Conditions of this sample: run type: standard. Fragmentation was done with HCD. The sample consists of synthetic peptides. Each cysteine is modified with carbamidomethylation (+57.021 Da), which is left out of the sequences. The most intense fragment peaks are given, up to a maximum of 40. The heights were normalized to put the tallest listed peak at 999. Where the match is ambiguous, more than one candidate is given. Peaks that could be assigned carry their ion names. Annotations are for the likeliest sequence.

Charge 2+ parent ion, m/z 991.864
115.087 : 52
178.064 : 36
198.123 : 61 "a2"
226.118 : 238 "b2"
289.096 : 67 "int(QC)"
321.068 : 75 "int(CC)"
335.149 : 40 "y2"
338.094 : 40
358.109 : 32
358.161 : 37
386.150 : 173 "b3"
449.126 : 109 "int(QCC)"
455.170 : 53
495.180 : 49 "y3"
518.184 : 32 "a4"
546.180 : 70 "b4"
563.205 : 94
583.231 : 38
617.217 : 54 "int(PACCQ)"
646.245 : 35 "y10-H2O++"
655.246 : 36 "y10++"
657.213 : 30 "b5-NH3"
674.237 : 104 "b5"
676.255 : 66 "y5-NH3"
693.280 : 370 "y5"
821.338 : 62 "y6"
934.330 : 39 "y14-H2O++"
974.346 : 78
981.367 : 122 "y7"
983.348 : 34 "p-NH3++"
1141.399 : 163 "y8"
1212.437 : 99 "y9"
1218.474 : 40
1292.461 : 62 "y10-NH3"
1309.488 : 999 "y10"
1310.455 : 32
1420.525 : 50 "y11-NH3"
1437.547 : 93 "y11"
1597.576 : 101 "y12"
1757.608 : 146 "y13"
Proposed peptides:
1. PQCCQPACCQPTCCR: very strong, 99%
Modifications: only the fixed ones; Formula: C73H119N27O26S6; Monoisotopic mass: 1981.7144 Da; Intensity explained: 87%; Measured neutral mass: 1981.713 Da